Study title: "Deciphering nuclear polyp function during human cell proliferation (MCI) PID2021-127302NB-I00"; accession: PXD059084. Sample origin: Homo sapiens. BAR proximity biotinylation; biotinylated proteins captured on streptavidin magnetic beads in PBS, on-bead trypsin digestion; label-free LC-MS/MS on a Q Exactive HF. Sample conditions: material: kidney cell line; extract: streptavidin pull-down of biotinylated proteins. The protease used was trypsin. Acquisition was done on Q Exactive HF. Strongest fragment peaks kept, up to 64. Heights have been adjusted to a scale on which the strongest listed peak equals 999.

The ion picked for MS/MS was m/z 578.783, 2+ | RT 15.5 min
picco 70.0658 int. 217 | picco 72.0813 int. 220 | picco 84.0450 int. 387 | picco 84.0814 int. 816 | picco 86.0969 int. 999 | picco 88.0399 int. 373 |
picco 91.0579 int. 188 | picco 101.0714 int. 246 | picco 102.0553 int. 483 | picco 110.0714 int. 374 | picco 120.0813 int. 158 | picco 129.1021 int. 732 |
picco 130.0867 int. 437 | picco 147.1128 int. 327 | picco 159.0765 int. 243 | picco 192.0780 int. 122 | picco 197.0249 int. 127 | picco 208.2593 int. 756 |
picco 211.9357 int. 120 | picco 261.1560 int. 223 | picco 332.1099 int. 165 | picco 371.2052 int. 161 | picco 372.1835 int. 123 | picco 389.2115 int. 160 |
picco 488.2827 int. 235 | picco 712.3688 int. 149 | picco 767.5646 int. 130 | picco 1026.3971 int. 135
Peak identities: 147.1128 y(1), 261.1560 y(2), 389.2115 y(3), 488.2827 y(4), 712.3688 y(6), 332.1099 b(3), 129.1021 y(1)-H2O, 130.0867 y(1)-NH3, 371.2052 y(3)-H2O, 372.1835 y(3)-NH3, 102.0553 a(1), 72.0813 Imm-V, 84.0450 Imm-E-H2O, 84.0814 Imm-K-NH3, 86.0969 Imm-L/I, 88.0399 Imm-D, 101.0714 Imm-Q, 110.0714 Imm-H
Possible identities:
- ESDLSHVQNK | almost certain
Modifications: none
Elemental formula: C47H77N15O19
Bonds covered: 6 of 9
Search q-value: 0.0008
Protein: Heterogeneous nuclear ribonucleoprotein R (HNRNPR, O43390)
Protein's organism: Homo sapiens
Neutral mass: 1155.551 Da
Order taken from the database: E1-D3, S5-H6